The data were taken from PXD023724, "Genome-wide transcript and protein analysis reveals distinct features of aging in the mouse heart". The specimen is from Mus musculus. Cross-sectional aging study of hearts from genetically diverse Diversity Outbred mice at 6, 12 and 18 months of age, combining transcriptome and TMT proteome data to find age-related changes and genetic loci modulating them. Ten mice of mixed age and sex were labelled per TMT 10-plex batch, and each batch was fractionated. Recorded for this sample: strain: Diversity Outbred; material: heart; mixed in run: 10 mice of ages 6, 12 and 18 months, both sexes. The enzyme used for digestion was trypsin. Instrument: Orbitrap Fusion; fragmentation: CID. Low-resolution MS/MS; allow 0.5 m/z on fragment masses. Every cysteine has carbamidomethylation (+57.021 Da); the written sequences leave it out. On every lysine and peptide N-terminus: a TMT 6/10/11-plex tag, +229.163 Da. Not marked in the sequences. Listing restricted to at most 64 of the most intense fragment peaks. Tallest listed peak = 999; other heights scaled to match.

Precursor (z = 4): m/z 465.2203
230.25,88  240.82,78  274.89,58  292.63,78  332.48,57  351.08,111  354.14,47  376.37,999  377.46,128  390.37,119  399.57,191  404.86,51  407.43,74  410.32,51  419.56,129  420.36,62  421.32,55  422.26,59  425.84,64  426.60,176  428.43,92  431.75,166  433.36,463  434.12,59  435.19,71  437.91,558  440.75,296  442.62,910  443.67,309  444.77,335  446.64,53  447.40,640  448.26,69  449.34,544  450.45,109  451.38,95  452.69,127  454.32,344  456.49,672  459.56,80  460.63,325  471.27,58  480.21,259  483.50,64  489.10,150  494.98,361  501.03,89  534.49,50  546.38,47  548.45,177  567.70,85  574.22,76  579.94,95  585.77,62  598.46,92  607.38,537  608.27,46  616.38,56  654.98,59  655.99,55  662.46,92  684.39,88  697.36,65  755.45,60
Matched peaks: y1+ (376.37); y2+ (447.40); y3+ (548.45); y4+ (662.46); y9++ (616.38); b4+ (684.39); b2+ or b6++ (480.21); y1+ M+1 (377.46); y2+ M+1 (448.26)
Top hit: IHM[Oxidation]GNCAENTAK + a calcium ion in place of two protons (+37.947 Da) (site open) [fairly high, 90%]